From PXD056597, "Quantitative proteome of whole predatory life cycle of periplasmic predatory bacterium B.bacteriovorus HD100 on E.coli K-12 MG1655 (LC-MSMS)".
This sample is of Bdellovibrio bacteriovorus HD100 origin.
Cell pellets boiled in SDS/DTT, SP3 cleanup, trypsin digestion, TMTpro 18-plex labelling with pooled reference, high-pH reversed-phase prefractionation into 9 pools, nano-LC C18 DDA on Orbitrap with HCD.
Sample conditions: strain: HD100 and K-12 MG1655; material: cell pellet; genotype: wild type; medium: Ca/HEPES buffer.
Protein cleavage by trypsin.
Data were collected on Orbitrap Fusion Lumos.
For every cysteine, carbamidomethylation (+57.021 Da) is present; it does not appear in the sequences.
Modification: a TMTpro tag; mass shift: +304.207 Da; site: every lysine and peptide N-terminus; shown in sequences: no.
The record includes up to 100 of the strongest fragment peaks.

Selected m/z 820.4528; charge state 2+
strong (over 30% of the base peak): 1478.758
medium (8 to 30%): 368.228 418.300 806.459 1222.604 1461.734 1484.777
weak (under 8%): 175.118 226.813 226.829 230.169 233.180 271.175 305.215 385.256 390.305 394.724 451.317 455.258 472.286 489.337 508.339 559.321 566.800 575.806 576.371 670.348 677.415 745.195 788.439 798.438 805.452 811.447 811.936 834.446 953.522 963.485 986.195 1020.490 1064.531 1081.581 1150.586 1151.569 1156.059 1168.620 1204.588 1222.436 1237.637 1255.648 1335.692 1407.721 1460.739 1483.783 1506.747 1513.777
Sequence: IASTEFQSSPLR
Reliability: 99%
Modified residues: only the fixed ones; Chemical formula: C66[13C]7H119N17[15N]2O23; Theoretical neutral mass: 1638.8902 Da; Precursor error: +0.5 ppm; Share of listed intensity explained: 42%; Backbone bonds with an ion: 10 of 11; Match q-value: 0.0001; Organism: Bdellovibrio bacteriovorus; Residues the ladder does not order: P10-L11
Peaks accounted for: 1222.60 -> y11, 418.30 -> b1, 806.46 -> b5, 368.23 -> y3-NH3, 834.45 -> y7, 1151.57 -> y10, 305.22 -> whole tag, 390.31 -> a1, 811.45 -> precursor-H2O^2+, 385.26 -> y3, 489.34 -> b2, 1335.69 -> b10-NH3, 175.12 -> y1, 1064.53 -> y9, 953.52 -> b6, 1081.58 -> b7, 1255.65 -> b9, 576.37 -> b3, 1150.59 -> b8-H2O, 963.49 -> y8, 677.42 -> b4, 1237.64 -> b9-H2O, 455.26 -> y4-NH3, 559.32 -> y5, 472.29 -> y4, 271.18 -> y2-NH3, 1168.62 -> b8, 788.44 -> b5-H2O, 811.94 -> precursor-NH3^2+, 1204.59 -> y11-H2O, 670.35 -> y6-NH3